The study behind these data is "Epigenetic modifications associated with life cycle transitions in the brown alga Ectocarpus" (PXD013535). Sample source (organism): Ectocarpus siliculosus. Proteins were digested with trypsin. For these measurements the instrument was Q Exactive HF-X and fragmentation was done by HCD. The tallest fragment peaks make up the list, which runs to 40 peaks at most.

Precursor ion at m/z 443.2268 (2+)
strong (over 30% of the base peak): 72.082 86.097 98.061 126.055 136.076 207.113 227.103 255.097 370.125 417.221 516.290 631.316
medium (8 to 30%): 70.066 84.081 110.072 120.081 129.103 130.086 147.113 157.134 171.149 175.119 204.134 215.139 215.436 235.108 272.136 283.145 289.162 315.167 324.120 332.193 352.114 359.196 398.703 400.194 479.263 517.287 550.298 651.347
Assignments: 84.08: Imm-K-NH3, 120.08: Imm-F, 129.10: y1-H2O, 130.09: y1-NH3, 136.08: Imm-Y, 147.11: y1, 204.13: y2, 207.11: a2, 235.11: b2, 315.17: y3-NH3, 332.19: y3, 398.70: y7-H2O^2+, 479.26: y4, 550.30: y5, 651.35: y6
Candidate peptides:
1. AYTAFQGK (confidence 99%)
Molecular formula: C41H60N10O12
Calculated mass: 884.4392 Da
Precursor mass error: -0.2 ppm
Explained intensity: 36%
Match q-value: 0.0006
From protein: Mg-protoporphyrin IX chelatase (chlI, D1J7A0)
Residues whose order the peaks leave open: A1-Y2